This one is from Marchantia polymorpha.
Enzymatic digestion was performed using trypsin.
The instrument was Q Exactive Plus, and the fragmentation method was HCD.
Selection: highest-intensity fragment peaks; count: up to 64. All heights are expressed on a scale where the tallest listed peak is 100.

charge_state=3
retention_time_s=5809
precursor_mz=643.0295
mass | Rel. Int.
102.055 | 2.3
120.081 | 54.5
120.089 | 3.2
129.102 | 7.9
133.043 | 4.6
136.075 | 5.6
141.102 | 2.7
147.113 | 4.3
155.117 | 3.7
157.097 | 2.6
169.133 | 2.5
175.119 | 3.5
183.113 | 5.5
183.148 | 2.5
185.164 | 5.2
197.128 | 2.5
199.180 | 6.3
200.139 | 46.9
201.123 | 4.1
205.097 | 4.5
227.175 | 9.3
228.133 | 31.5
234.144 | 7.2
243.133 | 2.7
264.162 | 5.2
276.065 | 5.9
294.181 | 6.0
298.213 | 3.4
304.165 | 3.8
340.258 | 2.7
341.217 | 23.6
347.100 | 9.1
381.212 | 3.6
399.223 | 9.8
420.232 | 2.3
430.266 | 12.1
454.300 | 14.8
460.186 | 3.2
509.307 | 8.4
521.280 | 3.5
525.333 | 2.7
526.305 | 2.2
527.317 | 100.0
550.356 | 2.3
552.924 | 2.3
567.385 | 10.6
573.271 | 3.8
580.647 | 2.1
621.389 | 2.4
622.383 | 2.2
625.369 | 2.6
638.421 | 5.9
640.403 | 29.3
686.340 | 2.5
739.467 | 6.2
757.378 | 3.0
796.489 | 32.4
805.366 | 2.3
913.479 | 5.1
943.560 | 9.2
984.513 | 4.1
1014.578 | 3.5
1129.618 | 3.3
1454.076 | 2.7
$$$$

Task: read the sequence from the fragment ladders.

The precursor ion (m/z 643.0295, charge 3+) has a neutral mass of 1926.067 Da.

y series, C-terminal residue first, counted from water plus a proton (19.018):
y1 147.113: +128.095 = K
y2 234.144: +87.031 = S
y4 430.266: +196.122 = possibly P + V
y5 527.317: +97.051 = P
y6 640.403: +113.086 = L/I
y7 739.467: +99.064 = V
y8 796.489: +57.022 = G
y9 943.560: +147.071 = F
y11 1129.618: +186.058 = possibly A + D, or E + G
From the last y ion up to MH+: 797.46 = an unresolved gap

In the b series, reading runs from the N-terminus and begins at a proton (1.007):
b2 228.133: +227.126 = possibly A + R, or L/I + N, or Q + V
b3 341.217: +113.084 = L/I
b4 454.300: +113.083 = L/I
b5 567.385: +113.085 = L/I
b6 638.421: +71.036 = A
b8 913.479: +275.058 = possibly C(+57.02) + D
b9 984.513: +71.034 = A

The complement of y 1129.618 lies 160.04 from b 638.421: C(+57.02)
The complement of y 1129.618 lies 115.02 from b 913.479: D

Together the steps give <227.126>LLLAC(cam)DAFGVLP<196.122>SK, with each open stretch written as its mass. I and L are not distinguished.

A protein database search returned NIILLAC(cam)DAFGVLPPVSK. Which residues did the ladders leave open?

NI accounts for the 227.126 gap (calc. 227.127).
PV accounts for the 196.122 gap (calc. 196.121).
Its calculated mass is 1926.065 Da, and the precursor gives 1926.067.

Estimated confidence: 0.99
Fragment annotation:
- imm(F), 120.08
- y1-H2O+, 129.10
- imm(C(cam)), 133.04
- y1+, 147.11
- internal-GV, 157.10
- internal-PV-CO, 169.13
- internal-PV, 197.13
- internal-II-CO, 199.18
- a2+, 200.14
- internal-FG, 205.10
- internal-II, 227.18
- b2+, 228.13
- y2+, 234.14
- y5++, 264.16
- internal-C(cam)D, 276.07
- internal-PPV, 294.18
- internal-LLA, 298.21
- internal-FGV, 304.17
- internal-IIL, 340.26
- b3+, 341.22
- internal-AC(cam)D, 347.10
- internal-PPVS, 381.21
- y4+, 430.27
- b4+, 454.30
- internal-LAC(cam)D, 460.19
- y5-H2O+, 509.31
- y5+, 527.32
- b5-NH3+, 550.36
- b5+, 567.39
- b6-NH3+, 621.39
- b6+, 638.42
- y6+, 640.40
- y7+, 739.47
- y8+, 796.49
- b8+, 913.48
- y9+, 943.56
- b9+, 984.51
- y11+, 1129.62